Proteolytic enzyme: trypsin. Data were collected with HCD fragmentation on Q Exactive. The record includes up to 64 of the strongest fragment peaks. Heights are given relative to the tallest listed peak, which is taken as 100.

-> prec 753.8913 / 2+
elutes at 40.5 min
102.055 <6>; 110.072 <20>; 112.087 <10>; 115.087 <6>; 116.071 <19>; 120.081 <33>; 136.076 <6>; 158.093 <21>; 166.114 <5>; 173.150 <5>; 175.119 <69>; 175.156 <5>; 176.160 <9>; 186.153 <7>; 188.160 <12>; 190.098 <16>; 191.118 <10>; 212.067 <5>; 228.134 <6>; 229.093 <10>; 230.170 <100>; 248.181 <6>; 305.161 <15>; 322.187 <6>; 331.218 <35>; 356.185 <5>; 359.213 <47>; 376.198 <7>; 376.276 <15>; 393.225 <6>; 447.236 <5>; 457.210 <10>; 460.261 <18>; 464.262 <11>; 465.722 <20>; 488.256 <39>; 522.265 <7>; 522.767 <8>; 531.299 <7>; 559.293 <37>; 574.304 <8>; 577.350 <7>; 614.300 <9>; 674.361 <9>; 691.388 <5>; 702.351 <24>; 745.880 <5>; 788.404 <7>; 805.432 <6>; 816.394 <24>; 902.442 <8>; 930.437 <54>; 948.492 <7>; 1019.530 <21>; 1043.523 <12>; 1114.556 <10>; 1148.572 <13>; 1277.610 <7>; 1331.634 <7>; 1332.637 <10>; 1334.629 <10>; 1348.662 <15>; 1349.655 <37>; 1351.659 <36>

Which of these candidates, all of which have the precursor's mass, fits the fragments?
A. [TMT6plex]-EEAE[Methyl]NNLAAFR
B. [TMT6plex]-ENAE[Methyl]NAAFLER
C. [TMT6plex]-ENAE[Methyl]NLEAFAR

A, namely [TMT6plex]-EEAE[Methyl]NNLAAFR. Matched b and y ions by option: 18 for A, 4 for B and 8 for C.

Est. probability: 90%
Explained peaks: 102.055 (Imm-E), 112.087 (Imm-R-NH3), 120.081 (Imm-F), 158.093 (y1-NH3), 175.119 (y1), 228.134 (int(NL)), 229.093 (int(NN)), 230.170 (cleaved tag), 305.161 (y2-NH3), 322.187 (y2), 331.218 (a1), 359.213 (b1), 376.198 (y3-NH3), 393.225 (y3), 447.236 (y4-NH3), 460.261 (a2), 464.262 (y4), 488.256 (b2), 531.299 (a3), 559.293 (b3), 577.350 (y5), 674.361 (y6-NH3), 691.388 (y6), 702.351 (b4), 788.404 (y7-NH3), 805.432 (y7), 816.394 (b5), 902.442 (a6), 930.437 (b6), 948.492 (y8), 1019.530 (y9), 1043.523 (b7), 1114.556 (b8), 1148.572 (y10)